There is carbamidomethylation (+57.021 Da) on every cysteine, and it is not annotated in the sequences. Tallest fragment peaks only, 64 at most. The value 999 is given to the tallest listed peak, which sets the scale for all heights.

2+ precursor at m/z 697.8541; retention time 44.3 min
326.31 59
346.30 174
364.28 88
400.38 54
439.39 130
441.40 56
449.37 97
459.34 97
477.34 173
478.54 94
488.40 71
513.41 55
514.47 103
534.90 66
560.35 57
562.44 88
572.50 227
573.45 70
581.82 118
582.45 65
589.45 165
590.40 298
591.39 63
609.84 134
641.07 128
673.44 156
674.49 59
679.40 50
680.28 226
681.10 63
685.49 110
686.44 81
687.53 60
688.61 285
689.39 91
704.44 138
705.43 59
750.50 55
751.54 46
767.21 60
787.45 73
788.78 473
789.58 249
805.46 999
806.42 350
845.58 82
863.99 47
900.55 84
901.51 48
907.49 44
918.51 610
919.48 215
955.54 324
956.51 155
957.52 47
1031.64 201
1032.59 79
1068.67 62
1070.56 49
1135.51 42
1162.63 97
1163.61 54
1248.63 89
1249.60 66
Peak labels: 488.40 is y4; 589.45 is y5; 704.44 is y6; 805.46 is y7; 918.51 is y8; 1031.64 is y9; 1162.63 is y10; 581.82 is y10²⁺; 364.28 is b3; 477.34 is b4; 590.40 is b5; 907.49 is b8; 1135.51 is b10; 1248.63 is b11; 787.45 is y7-H2O; 900.55 is y8-H2O; 459.34 is b4-H2O; 673.44 is b6-H2O; 449.37 is a4; 562.44 is a5; 572.50 is b5-H2O or y5-NH3; 591.39 is b5 13C; 674.49 is b6-H2O 13C; 705.43 is y6 13C; 919.48 is y8 13C; 1032.59 is y9 13C; 1163.61 is y10 13C; 1249.60 is b11 13C
Potential peptides: {"MTMLLTDTNNIK": "99%"}
PTMs: none | Elemental formula: C58H103N15O20S2 | Calculated monoisotopic mass: 1393.6945 Da | Share of listed intensity explained: 52% | Bonds covered: 9 of 11 | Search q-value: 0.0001 | Protein's organism: Chlamydomonas reinhardtii | Stretches of unproven order: M1-T2

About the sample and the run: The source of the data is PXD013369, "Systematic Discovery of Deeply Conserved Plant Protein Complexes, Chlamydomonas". The sample under study is from Chlamydomonas reinhardtii. Conditions of this sample: run type: fraction series; material: whole cells; fraction: 50. Protein digestion was performed with trypsin. Fragmentation: CID. Fragment masses are of low resolution, good to about 0.5 m/z.